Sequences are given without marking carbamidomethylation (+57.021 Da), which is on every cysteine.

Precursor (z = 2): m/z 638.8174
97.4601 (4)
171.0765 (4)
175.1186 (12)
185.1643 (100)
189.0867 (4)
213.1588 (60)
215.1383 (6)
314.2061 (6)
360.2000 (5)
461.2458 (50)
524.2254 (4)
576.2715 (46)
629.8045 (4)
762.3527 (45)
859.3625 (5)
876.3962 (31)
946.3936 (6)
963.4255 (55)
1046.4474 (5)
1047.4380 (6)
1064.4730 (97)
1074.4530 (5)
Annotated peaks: 175.1186 is y1; 360.2000 is y3; 461.2458 is y4; 576.2715 is y5; 762.3527 is y6; 876.3962 is y7; 963.4255 is y8; 1064.4730 is y9; 213.1588 is b2; 314.2061 is b3; 859.3625 is y7-NH3; 946.3936 is y8-NH3; 1047.4380 is y9-NH3; 524.2254 is y9-NH3 2+; 185.1643 is a2; 629.8045 is precursor-H2O 2+; 171.0765 is internal TS-H2O; 189.0867 is internal TS; 215.1383 is internal LT
Possible identities: {"VLTSNWDTANR": "very strong"}
Modifications: none
Elemental formula: C54H85N17O19
Error: -0.4 ppm
Share of listed intensity explained: 98%
Bonds covered: 8 of 10
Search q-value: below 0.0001

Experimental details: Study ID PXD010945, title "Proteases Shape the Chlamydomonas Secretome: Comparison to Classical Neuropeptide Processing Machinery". The origin of the sample is Chlamydomonas reinhardtii. Sample conditions: material: soluble secretome of mating gametes; extract: SDS-PAGE gel slice, tryptic digest. Digestion: trypsin. Acquisition instrument: Orbitrap Fusion.